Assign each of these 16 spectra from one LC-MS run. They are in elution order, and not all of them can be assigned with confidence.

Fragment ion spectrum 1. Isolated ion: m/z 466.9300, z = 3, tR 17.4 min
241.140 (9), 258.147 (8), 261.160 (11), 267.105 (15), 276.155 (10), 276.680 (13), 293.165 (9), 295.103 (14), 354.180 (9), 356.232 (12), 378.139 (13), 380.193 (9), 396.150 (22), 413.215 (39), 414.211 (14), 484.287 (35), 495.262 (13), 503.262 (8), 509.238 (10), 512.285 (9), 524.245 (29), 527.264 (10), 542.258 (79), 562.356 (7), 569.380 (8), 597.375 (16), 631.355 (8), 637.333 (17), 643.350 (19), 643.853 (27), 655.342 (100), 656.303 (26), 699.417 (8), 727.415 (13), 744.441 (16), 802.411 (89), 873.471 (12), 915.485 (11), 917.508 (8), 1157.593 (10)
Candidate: no peptide assigned

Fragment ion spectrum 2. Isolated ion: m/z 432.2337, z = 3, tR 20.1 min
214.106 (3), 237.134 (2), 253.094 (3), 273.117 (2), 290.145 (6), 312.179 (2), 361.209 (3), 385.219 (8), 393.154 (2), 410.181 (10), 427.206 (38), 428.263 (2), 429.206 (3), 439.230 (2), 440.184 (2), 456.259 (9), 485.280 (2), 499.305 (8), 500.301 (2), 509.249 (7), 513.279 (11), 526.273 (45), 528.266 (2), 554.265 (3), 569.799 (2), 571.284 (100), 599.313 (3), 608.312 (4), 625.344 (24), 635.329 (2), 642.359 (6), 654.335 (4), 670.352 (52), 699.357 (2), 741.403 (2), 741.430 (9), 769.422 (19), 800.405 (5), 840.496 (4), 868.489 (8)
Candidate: GRVE[+14.0157]DVVVHDR (50%); else GR[+14.0157]VEDVVVHDR (35%); else none of these (15%)
Too few site-determining ions to place the modification firmly.
Marked peaks for the first candidate: y2 = 290.145, y3 = 427.206, y3²⁺ = 214.106, y4 = 526.273, y5 = 625.344, b4 = 456.259, b5 = 571.284, b6 = 670.352, b7 = 769.422, b8 = 868.489, y2-NH3 = 273.117, y3-NH3 = 410.181, y4-NH3 = 509.249, y5-NH3 = 608.312, b4-NH3 = 439.230, a4 = 428.263, a6 = 642.359, a7 = 741.430, a8 = 840.496, internal VH = 237.134, internal HD = 253.094

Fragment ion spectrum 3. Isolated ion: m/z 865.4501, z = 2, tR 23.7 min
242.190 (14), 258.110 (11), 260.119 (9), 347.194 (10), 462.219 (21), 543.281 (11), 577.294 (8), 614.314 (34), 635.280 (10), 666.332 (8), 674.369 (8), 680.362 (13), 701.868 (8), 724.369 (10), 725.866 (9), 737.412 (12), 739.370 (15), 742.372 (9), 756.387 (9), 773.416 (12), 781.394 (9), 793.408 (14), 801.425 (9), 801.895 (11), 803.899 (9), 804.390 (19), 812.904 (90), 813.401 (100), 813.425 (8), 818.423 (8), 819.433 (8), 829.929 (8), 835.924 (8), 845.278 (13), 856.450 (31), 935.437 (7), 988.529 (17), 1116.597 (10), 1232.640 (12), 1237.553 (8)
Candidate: unknown

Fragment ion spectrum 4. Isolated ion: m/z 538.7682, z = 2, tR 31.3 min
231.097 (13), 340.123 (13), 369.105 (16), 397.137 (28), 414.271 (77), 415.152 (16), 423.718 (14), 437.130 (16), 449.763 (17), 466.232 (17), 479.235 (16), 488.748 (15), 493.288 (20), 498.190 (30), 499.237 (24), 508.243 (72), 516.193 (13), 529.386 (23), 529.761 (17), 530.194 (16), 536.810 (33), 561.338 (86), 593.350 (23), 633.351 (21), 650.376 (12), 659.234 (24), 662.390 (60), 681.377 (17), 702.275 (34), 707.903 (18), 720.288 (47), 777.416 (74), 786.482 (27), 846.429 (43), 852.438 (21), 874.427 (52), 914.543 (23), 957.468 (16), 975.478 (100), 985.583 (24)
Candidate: TES[-18.0106]DTFGPIK (85%); else none of these (15%)
Error: +3.0 ppm | Intensity explained: 56% | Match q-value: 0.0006 | Residues the ladder does not order: P8-K10
Marked peaks: y4 = 414.271, y5 = 561.338, y6 = 662.390, y7 = 777.416, y8 = 846.429, y8²⁺ = 423.718, y9 = 975.478, b2 = 231.097, b4 = 415.152, b5 = 516.193, b7 = 720.288, y9-H2O = 957.468, y9-H2O²⁺ = 479.235, b4-H2O = 397.137, b5-H2O = 498.190, b7-H2O = 702.275, p-H2O²⁺ = 529.761

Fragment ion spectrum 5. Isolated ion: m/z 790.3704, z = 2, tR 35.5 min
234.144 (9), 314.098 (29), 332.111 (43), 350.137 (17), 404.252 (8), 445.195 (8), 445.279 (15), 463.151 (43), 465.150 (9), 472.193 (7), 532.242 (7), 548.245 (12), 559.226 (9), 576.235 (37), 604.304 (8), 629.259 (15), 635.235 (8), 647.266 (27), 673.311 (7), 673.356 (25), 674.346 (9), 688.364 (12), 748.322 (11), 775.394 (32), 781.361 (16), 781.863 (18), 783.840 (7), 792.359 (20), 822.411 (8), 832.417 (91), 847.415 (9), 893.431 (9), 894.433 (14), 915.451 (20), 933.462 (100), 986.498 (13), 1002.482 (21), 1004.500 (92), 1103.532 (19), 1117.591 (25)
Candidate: no reliable match

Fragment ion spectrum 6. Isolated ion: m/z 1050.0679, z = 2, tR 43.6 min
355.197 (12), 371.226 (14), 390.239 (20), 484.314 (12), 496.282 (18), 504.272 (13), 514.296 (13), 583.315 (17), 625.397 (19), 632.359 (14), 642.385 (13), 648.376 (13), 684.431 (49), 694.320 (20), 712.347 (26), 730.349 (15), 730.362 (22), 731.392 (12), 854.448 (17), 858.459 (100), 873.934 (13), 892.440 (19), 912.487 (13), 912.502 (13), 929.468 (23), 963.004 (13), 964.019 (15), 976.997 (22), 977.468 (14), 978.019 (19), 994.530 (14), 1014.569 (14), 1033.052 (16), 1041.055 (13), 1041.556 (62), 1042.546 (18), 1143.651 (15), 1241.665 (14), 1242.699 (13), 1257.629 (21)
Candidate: LKIESLASNEGVPKT[+27.9949]DIEK (20%); else LKIESLASNEGVPKTDIEK[+27.9949] (15%); else none of these (65%)
Too few site-determining ions to place the modification firmly.
Marked peaks for the first candidate: y4 = 504.272, y7 = 858.459, y11 = 1257.629, y17²⁺ = 929.468, b4 = 484.314, b6 = 684.431, b12 = 1241.665, b17²⁺ = 912.487, b18²⁺ = 976.997, y3-H2O = 371.226, p-H2O²⁺ = 1041.055, p-NH3²⁺ = 1041.556, internal PKT[+27.9949] = 355.197, internal PKT[+27.9949]DIE = 712.347

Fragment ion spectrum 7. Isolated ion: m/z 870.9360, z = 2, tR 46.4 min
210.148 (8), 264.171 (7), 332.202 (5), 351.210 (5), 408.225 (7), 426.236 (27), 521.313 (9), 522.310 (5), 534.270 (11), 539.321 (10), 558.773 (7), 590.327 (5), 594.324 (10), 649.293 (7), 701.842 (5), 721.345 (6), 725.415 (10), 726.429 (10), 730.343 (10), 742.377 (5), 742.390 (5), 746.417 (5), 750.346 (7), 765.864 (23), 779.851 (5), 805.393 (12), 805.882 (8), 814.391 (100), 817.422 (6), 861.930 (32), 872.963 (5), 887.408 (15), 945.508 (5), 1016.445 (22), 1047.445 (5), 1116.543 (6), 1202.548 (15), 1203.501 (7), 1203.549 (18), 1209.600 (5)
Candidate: unknown

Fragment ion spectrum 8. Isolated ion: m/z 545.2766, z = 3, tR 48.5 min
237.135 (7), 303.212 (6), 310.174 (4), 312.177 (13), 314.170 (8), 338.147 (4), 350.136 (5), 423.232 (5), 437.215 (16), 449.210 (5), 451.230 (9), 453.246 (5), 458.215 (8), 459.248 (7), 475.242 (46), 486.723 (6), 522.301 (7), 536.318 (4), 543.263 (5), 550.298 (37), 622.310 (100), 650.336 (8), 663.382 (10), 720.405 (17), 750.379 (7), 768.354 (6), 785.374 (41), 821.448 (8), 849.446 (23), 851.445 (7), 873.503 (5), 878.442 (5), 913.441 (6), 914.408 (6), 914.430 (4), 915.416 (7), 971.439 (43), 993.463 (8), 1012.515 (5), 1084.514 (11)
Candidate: VHAELLGEYFFH[+15.9949]R (35%); else none of these (65%)
Marked peaks: y3 = 475.242, y4 = 622.310, y5 = 785.374, y6 = 914.408, y7 = 971.439, y8 = 1084.514, b2 = 237.135, b4 = 437.215, b5 = 550.298, b6 = 663.382, b7 = 720.405, b8 = 849.446, b9 = 1012.515, y3-NH3 = 458.215, y5-NH3 = 768.354, a5 = 522.301, a8 = 821.448, internal AEL = 314.170, internal HAE = 338.147, internal GEY = 350.136, internal HAEL = 451.230

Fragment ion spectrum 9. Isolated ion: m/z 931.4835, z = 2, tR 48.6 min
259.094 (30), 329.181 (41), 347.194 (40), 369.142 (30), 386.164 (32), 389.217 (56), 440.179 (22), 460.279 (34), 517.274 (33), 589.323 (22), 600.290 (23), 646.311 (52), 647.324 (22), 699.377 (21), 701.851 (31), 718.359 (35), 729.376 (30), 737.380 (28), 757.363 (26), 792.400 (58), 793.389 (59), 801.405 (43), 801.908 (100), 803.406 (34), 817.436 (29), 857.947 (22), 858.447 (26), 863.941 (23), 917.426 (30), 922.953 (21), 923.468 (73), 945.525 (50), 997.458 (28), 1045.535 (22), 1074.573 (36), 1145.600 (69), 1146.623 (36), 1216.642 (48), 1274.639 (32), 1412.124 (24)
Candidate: FIQQEAAEKVEEIEAK (99%)
Error: +3.0 ppm | Intensity explained: 60% | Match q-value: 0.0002 | Peptide ends: one end was not made by the enzyme | Residues the ladder does not order: E14-K16
Marked peaks: y3 = 347.194, y4 = 460.279, y5 = 589.323, y6 = 718.359, y7 = 817.436, y8 = 945.525, y9 = 1074.573, y10 = 1145.600, y11 = 1216.642, y13²⁺ = 737.380, y14²⁺ = 801.405, y15²⁺ = 857.947, b3 = 389.217, b4 = 517.274, b5 = 646.311, b8 = 917.426, b9 = 1045.535, b12²⁺ = 701.851, y3-H2O = 329.181, y14-H2O²⁺ = 792.400, p-NH3²⁺ = 922.953, internal EE = 259.094, internal QQE = 386.164, y15²⁺ 13C = 858.447

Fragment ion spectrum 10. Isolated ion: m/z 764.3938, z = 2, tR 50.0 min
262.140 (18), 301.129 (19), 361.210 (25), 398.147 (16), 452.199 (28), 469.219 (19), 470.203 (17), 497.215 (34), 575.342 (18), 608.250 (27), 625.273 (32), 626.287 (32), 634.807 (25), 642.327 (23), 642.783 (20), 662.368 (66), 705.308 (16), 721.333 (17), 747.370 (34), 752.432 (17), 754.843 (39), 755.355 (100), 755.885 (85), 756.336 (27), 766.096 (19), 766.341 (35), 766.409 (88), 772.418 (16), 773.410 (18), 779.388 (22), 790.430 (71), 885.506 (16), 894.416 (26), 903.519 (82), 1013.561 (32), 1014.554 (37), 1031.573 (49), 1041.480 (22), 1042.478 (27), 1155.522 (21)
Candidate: WNNLN[-17.0265]LQSTLVDK (35%); else WNN[-17.0265]LNLQSTLVDK (35%); else none of these (30%)
Too few site-determining ions to place the modification firmly.
Marked peaks for the first candidate: y2 = 262.140, y3 = 361.210, y5 = 575.342, y6 = 662.368, y7 = 790.430, y8 = 903.519, b2 = 301.129, b5 = 625.273, y7-H2O = 772.418, y7-NH3 = 773.410, y8-H2O = 885.506, b3-NH3 = 398.147, b5-NH3 = 608.250, b6-NH3 = 721.333, p-NH3²⁺ = 755.885

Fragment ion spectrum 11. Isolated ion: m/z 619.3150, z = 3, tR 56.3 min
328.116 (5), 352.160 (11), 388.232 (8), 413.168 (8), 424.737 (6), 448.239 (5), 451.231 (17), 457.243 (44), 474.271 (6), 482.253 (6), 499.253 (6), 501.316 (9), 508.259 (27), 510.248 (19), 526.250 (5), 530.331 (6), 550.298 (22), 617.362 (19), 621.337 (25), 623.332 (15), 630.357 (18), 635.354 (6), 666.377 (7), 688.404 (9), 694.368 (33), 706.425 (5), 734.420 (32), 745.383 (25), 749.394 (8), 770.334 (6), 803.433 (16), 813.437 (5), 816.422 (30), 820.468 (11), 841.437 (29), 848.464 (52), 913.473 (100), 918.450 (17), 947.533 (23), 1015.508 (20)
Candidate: PGHAFLAFPDDASAAAAVK (99%)
Error: -1.8 ppm | Intensity explained: 33% | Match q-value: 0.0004 | Residues the ladder does not order: P1-F5, A14-K19
Marked peaks: y6 = 530.331, y7 = 617.362, y8 = 688.404, y9 = 803.433, y10 = 918.450, y11 = 1015.508, y11²⁺ = 508.259, b5 = 510.248, b6 = 623.332, b7 = 694.368, b8 = 841.437, y11-H2O²⁺ = 499.253, a5 = 482.253, a7 = 666.377, internal PDD = 328.116

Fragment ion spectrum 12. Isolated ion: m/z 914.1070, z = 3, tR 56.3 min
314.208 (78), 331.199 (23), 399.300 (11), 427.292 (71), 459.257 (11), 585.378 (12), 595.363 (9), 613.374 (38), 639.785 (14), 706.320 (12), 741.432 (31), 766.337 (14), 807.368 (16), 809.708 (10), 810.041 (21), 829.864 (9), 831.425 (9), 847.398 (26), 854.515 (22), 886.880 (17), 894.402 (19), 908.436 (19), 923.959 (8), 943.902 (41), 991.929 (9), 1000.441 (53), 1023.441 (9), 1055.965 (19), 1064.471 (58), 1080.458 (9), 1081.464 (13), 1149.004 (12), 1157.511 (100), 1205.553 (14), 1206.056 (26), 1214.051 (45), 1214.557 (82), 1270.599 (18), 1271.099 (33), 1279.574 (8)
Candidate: SIIIWQLNNQHDPTGESTSC[+57.0215]GAPSK (75%); else none of these (25%)
Marked peaks: y3 = 331.199, y5 = 459.257, y7 = 706.320, y8 = 807.368, y9 = 894.402, y10 = 1023.441, y11 = 1080.458, y13²⁺ = 639.785, y16²⁺ = 829.864, y17²⁺ = 886.880, y18²⁺ = 943.902, y19²⁺ = 1000.441, y20²⁺ = 1064.471, y21²⁺ = 1157.511, y22²⁺ = 1214.051, y22³⁺ = 809.708, y23²⁺ = 1270.599, y23³⁺ = 847.398, b3 = 314.208, b4 = 427.292, b5 = 613.374, b6 = 741.432, b7 = 854.515, b16²⁺ = 923.959, b22²⁺ = 1205.553, y19-NH3²⁺ = 991.929, y20-NH3²⁺ = 1055.965, y21-NH3²⁺ = 1149.004, b5-H2O = 595.363, a4 = 399.300, a5 = 585.378, p-NH3³⁺ = 908.436, y22³⁺ 13C = 810.041, b22²⁺ 13C = 1206.056, y22²⁺ 13C = 1214.557, y23²⁺ 13C = 1271.099

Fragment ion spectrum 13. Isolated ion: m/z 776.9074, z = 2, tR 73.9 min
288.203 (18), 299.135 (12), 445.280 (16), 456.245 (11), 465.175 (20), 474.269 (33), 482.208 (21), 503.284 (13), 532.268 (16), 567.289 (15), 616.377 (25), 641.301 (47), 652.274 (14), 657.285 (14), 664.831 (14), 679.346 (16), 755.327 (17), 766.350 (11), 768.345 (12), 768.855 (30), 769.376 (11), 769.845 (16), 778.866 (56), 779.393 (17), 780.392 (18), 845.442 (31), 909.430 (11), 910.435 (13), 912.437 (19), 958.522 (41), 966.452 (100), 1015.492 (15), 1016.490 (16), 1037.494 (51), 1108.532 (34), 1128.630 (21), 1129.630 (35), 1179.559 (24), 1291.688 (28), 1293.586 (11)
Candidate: LIFAAAGETFEDVR[+14.0157] (35%); else LIFAAAGETFED[+14.0157]VR (35%); else LIFAAAGETFE[+14.0157]DVR (20%)
Too few site-determining ions to place the modification firmly.
Marked peaks for the first candidate: y2 = 288.203, y4 = 532.268, y5 = 679.346, y6 = 780.392, y7 = 909.430, y8 = 966.452, y9 = 1037.494, y10 = 1108.532, y11 = 1179.559, b4 = 445.280

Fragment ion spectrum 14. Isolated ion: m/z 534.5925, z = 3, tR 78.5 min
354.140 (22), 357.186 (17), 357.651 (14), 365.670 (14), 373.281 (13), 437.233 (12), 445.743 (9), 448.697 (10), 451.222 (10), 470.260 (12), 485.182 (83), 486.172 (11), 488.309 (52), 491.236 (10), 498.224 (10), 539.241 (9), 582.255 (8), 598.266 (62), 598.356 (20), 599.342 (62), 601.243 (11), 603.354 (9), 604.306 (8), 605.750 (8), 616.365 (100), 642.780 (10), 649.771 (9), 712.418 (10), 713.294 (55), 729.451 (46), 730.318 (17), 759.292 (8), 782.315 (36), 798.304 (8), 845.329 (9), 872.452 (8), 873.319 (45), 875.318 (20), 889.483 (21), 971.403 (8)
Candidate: unknown

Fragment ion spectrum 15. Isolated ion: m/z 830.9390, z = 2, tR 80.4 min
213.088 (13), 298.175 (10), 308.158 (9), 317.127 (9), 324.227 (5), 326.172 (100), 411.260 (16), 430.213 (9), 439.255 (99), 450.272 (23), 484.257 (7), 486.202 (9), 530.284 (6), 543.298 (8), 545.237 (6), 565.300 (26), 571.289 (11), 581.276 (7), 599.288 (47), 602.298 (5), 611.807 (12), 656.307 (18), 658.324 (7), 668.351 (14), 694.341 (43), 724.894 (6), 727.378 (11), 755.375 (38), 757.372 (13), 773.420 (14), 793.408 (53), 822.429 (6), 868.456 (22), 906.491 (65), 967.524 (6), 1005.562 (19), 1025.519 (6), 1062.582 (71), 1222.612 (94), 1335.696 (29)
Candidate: unassigned

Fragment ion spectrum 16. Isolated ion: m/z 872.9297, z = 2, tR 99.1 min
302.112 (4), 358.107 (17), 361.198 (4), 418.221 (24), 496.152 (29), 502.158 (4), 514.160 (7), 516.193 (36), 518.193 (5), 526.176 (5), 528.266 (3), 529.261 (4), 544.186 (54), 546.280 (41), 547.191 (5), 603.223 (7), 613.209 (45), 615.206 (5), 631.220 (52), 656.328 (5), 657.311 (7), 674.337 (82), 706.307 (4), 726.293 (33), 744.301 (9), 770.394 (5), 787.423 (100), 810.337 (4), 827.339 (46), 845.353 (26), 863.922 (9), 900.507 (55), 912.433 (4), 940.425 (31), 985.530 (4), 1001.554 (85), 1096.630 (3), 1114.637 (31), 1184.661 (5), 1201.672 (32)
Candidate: C[+39.9949]VDWSLTLLQQGWR (70%); else none of these (30%)
Marked peaks: y2 = 361.198, y3 = 418.221, y4 = 546.280, y5 = 674.337, y6 = 787.423, y7 = 900.507, y8 = 1001.554, y9 = 1114.637, y10 = 1201.672, b3 = 358.107, b4 = 544.186, b5 = 631.220, b6 = 744.301, b7 = 845.353, y4-H2O = 528.266, y5-NH3 = 657.311, y6-NH3 = 770.394, y9-H2O = 1096.630, b4-H2O = 526.176, b5-H2O = 613.209, b6-H2O = 726.293, b7-H2O = 827.339, b8-H2O = 940.425, a4 = 516.193, a5 = 603.223, p-H2O²⁺ = 863.922, internal DW = 302.112

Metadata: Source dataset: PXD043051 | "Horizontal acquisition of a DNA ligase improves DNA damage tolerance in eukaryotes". The sample originates from Adineta vaga. Soluble protein extraction by Dounce lysis, dialysis, FASP tryptic digestion, nanoUHPLC (C18 25 cm) on timsTOF Pro (Bruker) nanoLC-MS/MS. Sample details: material: whole animal soluble protein extract. enzyme=trypsin. Note that the instrument was timsTOF Pro.